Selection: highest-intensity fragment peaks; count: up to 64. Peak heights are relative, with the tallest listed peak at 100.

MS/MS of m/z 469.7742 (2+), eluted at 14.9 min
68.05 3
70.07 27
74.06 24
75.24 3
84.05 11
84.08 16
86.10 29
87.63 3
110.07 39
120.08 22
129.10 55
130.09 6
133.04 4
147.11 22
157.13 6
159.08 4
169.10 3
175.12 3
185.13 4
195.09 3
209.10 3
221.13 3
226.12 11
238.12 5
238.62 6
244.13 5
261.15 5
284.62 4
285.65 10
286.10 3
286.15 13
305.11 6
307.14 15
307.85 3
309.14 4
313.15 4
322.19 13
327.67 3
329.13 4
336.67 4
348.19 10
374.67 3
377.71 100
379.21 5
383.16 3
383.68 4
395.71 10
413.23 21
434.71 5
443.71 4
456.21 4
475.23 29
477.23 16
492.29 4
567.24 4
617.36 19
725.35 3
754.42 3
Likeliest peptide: LAHGIVSNK (0.99)
Chemical formula: C41H71N13O12
Precursor error: -0.7 ppm
Cleavages seen: 8 of 8
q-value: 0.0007
Protein match: Protein CutA homolog (PSYICH_LOCUS12993, A0A9P0D8D5)
Precursor neutral mass: 937.534 Da
What each peak is: y1+ = 147.11; y2+ = 261.15; y3+ = 348.19; y6+ = 617.36; y7+ = 754.42; y7++ = 377.71; y8++ = 413.23; b2+ = 185.13; b3+ = 322.19; b4+ = 379.21; b5+ = 492.29; y1-H2O+ = 129.10; y1-NH3+ = 130.09; y2-NH3+ = 244.13; a2+ = 157.13; int. HG = 195.09; int. AH = 209.10; Imm-K-NH3 = 84.08; Imm-L/I = 86.10; Imm-H = 110.07

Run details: Organism: Psylliodes chrysocephalus. Experimental condition: material: whole body, adult females (pool of 4). Peptides were generated by digestion with trypsin. Mass spectrometer Q Exactive, fragmentation HCD.